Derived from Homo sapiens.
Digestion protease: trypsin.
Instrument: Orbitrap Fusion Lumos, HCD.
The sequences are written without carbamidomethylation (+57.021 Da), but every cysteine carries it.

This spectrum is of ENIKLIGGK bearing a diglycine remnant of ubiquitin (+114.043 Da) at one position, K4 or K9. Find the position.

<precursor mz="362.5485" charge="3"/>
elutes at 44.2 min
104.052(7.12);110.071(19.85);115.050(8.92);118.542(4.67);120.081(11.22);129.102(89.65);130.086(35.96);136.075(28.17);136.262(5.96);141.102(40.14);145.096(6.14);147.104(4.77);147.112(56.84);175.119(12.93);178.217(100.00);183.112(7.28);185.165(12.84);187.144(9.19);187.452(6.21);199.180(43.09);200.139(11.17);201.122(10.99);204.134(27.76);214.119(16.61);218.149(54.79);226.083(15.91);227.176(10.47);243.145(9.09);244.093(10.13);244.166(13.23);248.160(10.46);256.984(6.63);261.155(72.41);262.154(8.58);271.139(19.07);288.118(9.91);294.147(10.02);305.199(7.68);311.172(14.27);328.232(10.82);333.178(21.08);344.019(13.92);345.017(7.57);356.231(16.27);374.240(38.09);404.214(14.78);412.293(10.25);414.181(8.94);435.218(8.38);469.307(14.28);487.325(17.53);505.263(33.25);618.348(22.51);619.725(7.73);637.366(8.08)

The signal assigned to y1 at 147.112, y2 at 204.134 and y4 at 374.240 is compatible with K4 and not with K9. Site = K4; peptide = ENIK[+114.0429]LIGGK.

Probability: 99%
Labelled peaks:
129.102 → y1-18
261.155 → y3
147.112 → y1
374.240 → y4
130.086 → y1-17
204.134 → y2
487.325 → y5
356.231 → y4-18
226.083 → b2-18
244.166 → y5^2
244.093 → b2
243.145 → y3-18